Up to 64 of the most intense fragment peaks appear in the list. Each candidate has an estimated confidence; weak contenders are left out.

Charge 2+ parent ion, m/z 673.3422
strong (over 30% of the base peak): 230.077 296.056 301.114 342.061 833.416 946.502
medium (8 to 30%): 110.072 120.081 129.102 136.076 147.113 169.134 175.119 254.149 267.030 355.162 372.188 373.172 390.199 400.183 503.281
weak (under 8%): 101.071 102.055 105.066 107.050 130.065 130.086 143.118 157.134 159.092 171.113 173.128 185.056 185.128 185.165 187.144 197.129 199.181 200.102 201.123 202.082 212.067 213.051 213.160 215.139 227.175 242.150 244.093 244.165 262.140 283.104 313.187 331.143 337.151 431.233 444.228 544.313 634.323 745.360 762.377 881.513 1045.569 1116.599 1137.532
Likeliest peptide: DNAVLAQMLQDK - 0.99
PTMs: none | Formula: C56H96N16O20S | Theoretical neutral mass: 1344.6708 Da | Precursor error: -0.7 ppm | Protein: Syntaxin-binding protein 1 (stxbp1b, A2BGE0) | Location: 197-208 | Neutral mass: 1344.670 Da
Assigned peaks: y1 = 147.113; y2 = 262.140; y3 = 390.199; y4 = 503.281; y5 = 634.323; y6 = 762.377; y7 = 833.416; y8 = 946.502; y9 = 1045.569; y10 = 1116.599; b2 = 230.077; b3 = 301.114; b4 = 400.183; y1-H2O = 129.102; y1-NH3 = 130.086; y3-H2O = 372.188; y3-NH3 = 373.172; y6-NH3 = 745.360; b2-H2O = 212.067; b2-NH3 = 213.051; b3-H2O = 283.104; a2 = 202.082; internal-AV-CO = 143.118; internal-LA-CO = 157.134; internal-AV = 171.113; internal-LA = 185.128; internal-VL-CO = 185.165; internal-AQ = 200.102; internal-VL = 213.160; internal-LQ = 242.150; internal-QD = 244.093; internal-LAQ = 313.187; internal-AQM = 331.143; internal-LAQM = 444.228; immonium Q = 101.071

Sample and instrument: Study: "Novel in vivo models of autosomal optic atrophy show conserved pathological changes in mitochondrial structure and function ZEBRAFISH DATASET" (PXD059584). Organism of origin: Danio rerio. Conditions of this sample: material: larval heads. Digested with trypsin. Data acquired on Q Exactive. Multiply charged fragments may be listed at their singly charged m/z, since the data were charge-deconvoluted.